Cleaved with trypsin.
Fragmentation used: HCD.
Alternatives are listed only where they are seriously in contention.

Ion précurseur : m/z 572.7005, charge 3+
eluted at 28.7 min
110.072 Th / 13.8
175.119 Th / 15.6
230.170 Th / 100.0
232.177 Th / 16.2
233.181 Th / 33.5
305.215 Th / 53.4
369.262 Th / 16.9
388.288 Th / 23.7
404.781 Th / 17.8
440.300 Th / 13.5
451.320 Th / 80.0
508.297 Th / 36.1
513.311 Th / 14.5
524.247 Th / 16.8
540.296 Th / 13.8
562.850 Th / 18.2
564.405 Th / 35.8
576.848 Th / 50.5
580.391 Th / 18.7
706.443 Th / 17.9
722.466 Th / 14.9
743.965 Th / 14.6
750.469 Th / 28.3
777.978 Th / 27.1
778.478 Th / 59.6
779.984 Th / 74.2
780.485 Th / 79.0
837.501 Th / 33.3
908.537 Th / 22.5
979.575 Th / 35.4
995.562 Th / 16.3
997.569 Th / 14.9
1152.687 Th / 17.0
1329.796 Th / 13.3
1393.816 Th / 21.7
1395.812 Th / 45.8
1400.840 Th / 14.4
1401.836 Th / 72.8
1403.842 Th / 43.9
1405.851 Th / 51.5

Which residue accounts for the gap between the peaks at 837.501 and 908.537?
The difference is 71.036, which corresponds to alanine (A), residue mass 71.037.

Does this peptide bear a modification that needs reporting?
Yes, the following: a TMTpro tag on the N-terminus, a TMTpro tag on K1 and a TMTpro tag on K8.

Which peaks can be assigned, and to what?
ion	m/z
y1	451.320
cleaved tag	305.215
b6^2	576.848
y2	564.405
y7	979.575
y5	837.501
y4	750.469
y6	908.537
b2^2	404.781
b6	1152.687
b1^2	369.262
b3^2	440.300

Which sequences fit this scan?
(tmtpro)-K(tmtpro)AASGEIK(tmtpro)
Confidence in the match: firm